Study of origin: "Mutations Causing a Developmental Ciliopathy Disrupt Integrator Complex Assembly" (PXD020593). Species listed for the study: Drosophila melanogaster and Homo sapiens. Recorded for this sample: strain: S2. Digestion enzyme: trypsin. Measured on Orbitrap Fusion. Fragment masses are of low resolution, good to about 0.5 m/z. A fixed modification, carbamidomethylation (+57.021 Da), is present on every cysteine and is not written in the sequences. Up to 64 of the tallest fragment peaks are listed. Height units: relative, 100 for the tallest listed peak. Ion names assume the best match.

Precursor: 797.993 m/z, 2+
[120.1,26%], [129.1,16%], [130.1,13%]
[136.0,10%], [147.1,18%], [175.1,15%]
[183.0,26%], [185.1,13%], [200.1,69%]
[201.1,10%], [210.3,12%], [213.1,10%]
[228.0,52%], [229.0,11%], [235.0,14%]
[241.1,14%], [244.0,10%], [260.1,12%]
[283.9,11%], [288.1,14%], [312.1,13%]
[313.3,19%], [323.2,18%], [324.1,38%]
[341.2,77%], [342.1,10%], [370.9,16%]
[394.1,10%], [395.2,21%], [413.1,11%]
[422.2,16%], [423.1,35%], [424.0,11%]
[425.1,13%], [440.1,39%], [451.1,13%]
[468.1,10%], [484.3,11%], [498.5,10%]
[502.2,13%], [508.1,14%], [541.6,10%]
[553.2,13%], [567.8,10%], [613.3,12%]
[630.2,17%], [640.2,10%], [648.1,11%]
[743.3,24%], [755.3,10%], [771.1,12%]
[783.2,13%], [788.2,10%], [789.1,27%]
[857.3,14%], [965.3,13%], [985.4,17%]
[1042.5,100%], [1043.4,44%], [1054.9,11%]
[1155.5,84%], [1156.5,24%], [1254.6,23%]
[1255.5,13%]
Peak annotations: y1 +K = 147.1, y2 +L = 260.1, y4 +EL = 502.2, y5 +Q = 630.2, y6 +I = 743.3, y8 +EI = 985.4, y9 +G = 1042.5, y10 +I = 1155.5, y11 +V = 1254.6, b2 +QV = 228.0, b3 +L = 341.2, b4 +V = 440.1, b5 +I = 553.2, b9 = 965.3, y5-NH3 = 613.3, b3-NH3 = 324.1, b4-H2O = 422.2, b4-NH3 = 423.1, a2 = 200.1, y4-H2O or y8-H2O(2+) = 484.3, precursor-H2O(2+) = 789.1, b4-NH3 isotope = 424.0, y9 isotope = 1043.4, y10 isotope = 1156.5, y11 isotope = 1255.5
First choice: QVLVIGEIIQELLK
Estimated confidence: 99%
Monoisotopic mass: 1593.9705 Da
Explained intensity: 61%
Backbone bonds with an ion: 10 of 13
Residues the ladder does not order: Q1-V2, E7-I8, E11-L12